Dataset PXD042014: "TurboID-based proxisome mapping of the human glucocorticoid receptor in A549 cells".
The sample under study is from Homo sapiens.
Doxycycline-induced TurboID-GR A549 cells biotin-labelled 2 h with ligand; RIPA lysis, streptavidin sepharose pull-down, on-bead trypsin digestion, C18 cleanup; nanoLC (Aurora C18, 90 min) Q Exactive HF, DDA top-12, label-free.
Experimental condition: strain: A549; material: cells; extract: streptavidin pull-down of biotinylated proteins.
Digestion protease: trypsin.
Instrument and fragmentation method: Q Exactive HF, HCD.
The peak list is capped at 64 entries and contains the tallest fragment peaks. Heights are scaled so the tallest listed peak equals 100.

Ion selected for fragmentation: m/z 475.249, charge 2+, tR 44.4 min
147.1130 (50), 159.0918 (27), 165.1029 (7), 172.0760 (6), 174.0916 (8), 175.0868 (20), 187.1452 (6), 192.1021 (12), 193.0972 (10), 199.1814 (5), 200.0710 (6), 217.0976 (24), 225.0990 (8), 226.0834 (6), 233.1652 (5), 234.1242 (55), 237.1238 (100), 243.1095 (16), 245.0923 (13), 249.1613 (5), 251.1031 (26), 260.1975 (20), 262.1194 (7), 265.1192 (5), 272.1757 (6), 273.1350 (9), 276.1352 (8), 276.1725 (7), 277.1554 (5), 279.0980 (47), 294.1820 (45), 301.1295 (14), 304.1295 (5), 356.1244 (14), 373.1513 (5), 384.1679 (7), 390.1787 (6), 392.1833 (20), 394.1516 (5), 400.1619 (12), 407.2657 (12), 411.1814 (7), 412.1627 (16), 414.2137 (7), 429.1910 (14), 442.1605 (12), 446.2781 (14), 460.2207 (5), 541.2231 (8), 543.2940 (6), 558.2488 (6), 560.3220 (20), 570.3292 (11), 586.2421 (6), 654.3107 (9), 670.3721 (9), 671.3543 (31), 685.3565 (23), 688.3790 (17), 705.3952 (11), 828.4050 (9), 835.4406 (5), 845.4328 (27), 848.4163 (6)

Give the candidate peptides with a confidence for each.
NFQNWLK
Conf.: 0.99

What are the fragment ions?
ion	m/z
y1	147.11
W immonium	159.09
a2	234.12
b2-NH3	245.09
y2	260.20
b2	262.12
b3-NH3	373.15
b3	390.18
internal NWL	414.21
internal QNW	429.19
y3	446.28
y4-NH3	543.29
y4	560.32
y5-NH3	671.35
y5	688.38
y6	835.44

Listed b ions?
b2 and b3.

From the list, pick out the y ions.
y1, y2, y3, y4, y5 and y6.

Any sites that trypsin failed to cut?
None.

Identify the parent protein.
Transgelin-2 (TAGLN2, P37802), residues 51 to 57.